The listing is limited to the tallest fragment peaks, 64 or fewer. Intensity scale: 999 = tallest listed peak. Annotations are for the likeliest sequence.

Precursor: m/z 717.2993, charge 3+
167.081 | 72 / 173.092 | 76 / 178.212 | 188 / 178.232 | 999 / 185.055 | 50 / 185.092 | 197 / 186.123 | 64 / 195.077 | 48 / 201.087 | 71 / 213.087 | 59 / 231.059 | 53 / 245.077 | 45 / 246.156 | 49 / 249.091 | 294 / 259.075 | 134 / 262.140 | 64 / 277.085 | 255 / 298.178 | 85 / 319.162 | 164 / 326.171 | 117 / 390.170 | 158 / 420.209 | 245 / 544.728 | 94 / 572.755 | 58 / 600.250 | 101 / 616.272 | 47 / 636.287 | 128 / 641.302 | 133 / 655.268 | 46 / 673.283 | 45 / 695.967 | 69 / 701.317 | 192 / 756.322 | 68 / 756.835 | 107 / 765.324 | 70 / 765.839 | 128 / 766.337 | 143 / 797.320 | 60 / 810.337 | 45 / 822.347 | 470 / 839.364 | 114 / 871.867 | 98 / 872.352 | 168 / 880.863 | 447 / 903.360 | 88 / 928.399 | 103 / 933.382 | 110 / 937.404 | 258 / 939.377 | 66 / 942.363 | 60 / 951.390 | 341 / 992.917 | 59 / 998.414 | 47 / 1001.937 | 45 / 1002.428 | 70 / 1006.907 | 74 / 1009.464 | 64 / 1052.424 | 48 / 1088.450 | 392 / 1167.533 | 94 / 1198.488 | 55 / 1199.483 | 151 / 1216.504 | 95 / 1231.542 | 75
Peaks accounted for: y2 +DK 262.140; y3 +G 319.162; y4 +T 420.209; y6 +SE 636.287; y7 +E 765.324; y8 +G 822.347; y9 +E 951.390; y10 +H 1088.450; y10(2+) 544.728; y11 +Q 1216.504; y13(2+) +GK 701.317; y14(2+) +E 765.839; y16(2+) +DD 880.863; y17(2+) +I 937.404; y18(2+) +E 1001.937; b2 +M[+15.9949]E 277.085; b3 +I 390.170; b10(2+) 600.250; y9-18 933.382; y11-18 1198.488; y14-18(2+) 756.835; y16-18(2+) 871.867; y16-17(2+) 872.352; y17-18(2+) 928.399; y18-18(2+) 992.917; b2-64 213.087; b2-18 259.075; b3-64 326.171; a2 249.091; precursor-64(3+) 695.967; internal GK 186.123; internal DD 231.059; internal DE 245.077; y14(2+)+i 766.337
Proposed peptides:
1. M[+15.9949]EIDDEGKQHEGESETGDK [very high]
Modified residues: oxidation on M1
Molecular formula: C84H132N24O40S
Calculated mass: 2148.8753 Da
Mass error: +0.3 ppm
Share of listed intensity explained: 62%
Bonds covered: 14 of 18
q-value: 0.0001
Order not shown by the fragments: G7-K8, S14-E15, D18-K19

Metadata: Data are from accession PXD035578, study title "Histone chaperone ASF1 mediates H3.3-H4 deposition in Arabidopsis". Source organism: Arabidopsis thaliana. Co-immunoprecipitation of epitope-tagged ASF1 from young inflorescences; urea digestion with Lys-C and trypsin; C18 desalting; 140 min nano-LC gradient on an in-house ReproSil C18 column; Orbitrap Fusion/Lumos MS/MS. Sample details: strain: Col-0; method: IP-MS, 140 min gradient, Orbitrap. Digest: trypsin. MS2 fragmentation method: HCD.